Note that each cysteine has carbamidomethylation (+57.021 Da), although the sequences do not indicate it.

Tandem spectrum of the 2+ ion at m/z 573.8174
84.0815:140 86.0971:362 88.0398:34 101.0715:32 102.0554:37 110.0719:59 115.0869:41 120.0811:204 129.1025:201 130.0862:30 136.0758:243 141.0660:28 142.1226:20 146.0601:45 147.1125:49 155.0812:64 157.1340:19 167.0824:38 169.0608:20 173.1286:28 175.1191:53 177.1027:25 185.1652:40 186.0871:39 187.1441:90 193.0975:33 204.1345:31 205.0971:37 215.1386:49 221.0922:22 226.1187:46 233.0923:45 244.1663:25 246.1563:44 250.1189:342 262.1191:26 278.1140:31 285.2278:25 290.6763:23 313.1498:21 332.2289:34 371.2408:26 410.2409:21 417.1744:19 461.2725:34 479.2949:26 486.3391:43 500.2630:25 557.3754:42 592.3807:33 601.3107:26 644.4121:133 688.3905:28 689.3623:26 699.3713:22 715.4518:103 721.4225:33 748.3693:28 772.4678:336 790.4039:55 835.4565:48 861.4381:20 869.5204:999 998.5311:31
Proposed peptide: NYPGASAVLVR
Certainty: 99%
Formula: C51H83N15O15
Calculated mass: 1145.6193 Da
Bonds covered: 7 of 10
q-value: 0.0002
Protein match: Methylthioribulose-1-phosphate dehydratase (MDE1, Q5AG73)
Location: 218-228
Species: Candida albicans
Neutral mass: 1145.620 Da
Stretches of unproven order: N1-Y2, V8-V10
Labelled peaks: 86.0971 = Imm-L/I | 136.0758 = Imm-Y | 155.0812 = internal-PG | 175.1191 = y(1) | 226.1187 = internal-PGA | 250.1189 = a(2) | 278.1140 = b(2) | 313.1498 = internal-PGAS | 486.3391 = y(4) | 557.3754 = y(5) | 644.4121 = y(6) | 715.4518 = y(7) | 772.4678 = y(8) | 869.5204 = y(9)

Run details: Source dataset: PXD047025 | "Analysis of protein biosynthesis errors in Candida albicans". The sample was sourced from Candida albicans. The protein sample was treated with trypsin for digestion. Acquisition instrument: Q Exactive.